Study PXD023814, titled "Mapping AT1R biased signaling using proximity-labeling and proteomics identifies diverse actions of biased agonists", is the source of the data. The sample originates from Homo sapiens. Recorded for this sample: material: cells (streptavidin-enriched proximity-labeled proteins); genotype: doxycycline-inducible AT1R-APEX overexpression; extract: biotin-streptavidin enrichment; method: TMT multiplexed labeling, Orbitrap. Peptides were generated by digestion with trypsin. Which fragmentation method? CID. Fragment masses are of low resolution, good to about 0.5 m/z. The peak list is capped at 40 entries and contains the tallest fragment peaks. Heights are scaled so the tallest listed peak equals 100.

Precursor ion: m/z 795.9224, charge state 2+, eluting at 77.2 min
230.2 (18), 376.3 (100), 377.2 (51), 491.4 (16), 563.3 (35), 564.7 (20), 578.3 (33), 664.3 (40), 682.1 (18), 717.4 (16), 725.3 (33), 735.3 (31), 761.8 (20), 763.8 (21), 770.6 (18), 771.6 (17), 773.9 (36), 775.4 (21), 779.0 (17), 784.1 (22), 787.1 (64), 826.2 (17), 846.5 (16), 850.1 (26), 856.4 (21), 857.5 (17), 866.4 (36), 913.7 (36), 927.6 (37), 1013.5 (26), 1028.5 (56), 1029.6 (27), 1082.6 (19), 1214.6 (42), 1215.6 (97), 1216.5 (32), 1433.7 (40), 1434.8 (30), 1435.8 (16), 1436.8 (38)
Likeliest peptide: (+229.16)-FWTAMFSDK(+229.16) - 99%
Modifications: a TMT 6/10/11-plex tag on the N-terminus and a TMT 6/10/11-plex tag on K9
Elemental formula: C70[13C]8H113N13[15N]2O18S
Theoretical neutral mass: 1589.8318 Da
Fragment matches: 376.3 [y1], 491.4 [y2], 563.3 [b2], 578.3 [y3], 664.3 [b3], 717.4 [b4-H2O], 725.3 [y4], 735.3 [b4], 787.1 [prec-H2O(2+)], 856.4 [y5], 866.4 [b5], 927.6 [y6], 1013.5 [b6], 1028.5 [y7], 1029.6 [y7 13C], 1082.6 [b7-H2O], 1214.6 [y8], 1215.6 [b8], 1216.5 [b8 13C]